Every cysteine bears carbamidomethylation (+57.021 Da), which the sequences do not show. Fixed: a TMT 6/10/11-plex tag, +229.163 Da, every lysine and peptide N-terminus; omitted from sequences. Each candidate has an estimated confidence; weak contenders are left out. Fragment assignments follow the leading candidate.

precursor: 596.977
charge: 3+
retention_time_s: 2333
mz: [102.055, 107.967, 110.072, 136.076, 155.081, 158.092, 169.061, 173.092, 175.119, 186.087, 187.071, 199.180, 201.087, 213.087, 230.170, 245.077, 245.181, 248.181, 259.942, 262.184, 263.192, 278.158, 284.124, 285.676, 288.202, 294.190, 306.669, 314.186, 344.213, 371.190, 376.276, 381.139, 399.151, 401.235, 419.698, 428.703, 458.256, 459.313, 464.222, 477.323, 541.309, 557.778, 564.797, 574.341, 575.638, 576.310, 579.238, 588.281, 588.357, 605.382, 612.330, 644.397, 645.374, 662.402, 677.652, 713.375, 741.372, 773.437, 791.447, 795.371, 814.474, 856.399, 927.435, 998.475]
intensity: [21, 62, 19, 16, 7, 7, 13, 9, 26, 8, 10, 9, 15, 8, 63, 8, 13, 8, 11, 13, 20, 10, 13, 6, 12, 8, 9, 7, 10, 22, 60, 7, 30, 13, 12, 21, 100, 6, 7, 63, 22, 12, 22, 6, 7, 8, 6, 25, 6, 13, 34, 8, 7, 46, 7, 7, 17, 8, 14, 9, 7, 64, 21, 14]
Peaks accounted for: {"y1": 376.276, "y2": 477.323, "y3": 605.382, "y4": 662.402, "y5": 791.447, "b1": 344.213, "b2": 401.235, "b3": 458.256, "b5": 612.330, "b6": 741.372, "b7": 856.399, "b8": 927.435, "b9": 998.475, "y2-H2O": 459.313, "y3-NH3": 588.357, "y3-H2O²⁺": 294.190, "y4-H2O": 644.397, "y4-NH3": 645.374, "y5-H2O": 773.437, "a6": 713.375, "internal GP": 155.081, "internal GQ-CO": 158.092, "internal GE-H2O": 169.061, "internal AE-CO": 173.092, "internal GQ": 186.087, "internal GE": 187.071, "internal AE": 201.087, "internal ED": 245.077, "internal PGE": 284.124, "internal PGED": 399.151, "immonium E": 102.055, "intact tag": 230.170}
Top hit: NGGPGEDAAEGQTK
Certainty: 90%
Modified residues: only the fixed ones | Chemical formula: C68[13C]8H123N19[15N]2O28 | Monoisotopic mass: 1787.9056 Da | Bonds covered: 12 of 13 | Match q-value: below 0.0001 | Source protein: Cell growth-regulating nucleolar protein (Lyar, Q08288) | Location: 260-273 | Taxon: Mus musculus

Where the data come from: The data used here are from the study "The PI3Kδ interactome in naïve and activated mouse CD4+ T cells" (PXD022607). Species sampled: Mus musculus. The sample: material: CD4+ T cell blasts; extract: streptavidin affinity purification; mixed: p110δ-AviTag vs control pull-down, unstimulated vs TCR-stimulated. Enzyme: trypsin. MS2 spectra: HCD, acquired on Q Exactive Plus.